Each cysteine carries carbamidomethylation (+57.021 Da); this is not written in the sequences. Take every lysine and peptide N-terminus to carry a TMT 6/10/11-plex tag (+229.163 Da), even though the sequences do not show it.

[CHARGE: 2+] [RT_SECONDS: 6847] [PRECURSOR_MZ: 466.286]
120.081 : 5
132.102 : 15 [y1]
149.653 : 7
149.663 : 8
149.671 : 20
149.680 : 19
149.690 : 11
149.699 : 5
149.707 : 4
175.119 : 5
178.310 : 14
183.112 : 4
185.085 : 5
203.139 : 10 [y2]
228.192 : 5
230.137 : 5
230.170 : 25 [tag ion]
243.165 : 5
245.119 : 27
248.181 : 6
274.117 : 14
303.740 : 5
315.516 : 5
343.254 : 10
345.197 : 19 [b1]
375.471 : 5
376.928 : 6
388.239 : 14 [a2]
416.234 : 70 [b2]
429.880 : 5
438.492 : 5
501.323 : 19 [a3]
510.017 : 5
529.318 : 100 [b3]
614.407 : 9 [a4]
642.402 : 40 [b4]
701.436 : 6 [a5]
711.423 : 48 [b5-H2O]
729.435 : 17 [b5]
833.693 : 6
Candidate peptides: {"DALLSAL": "99%"}
Intensity explained: 64%
Observed mass: 930.557 Da
Termini: one end was not made by the enzyme

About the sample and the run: Sample origin: Mus musculus. Protease: trypsin. Setup: Orbitrap Fusion Lumos, HCD.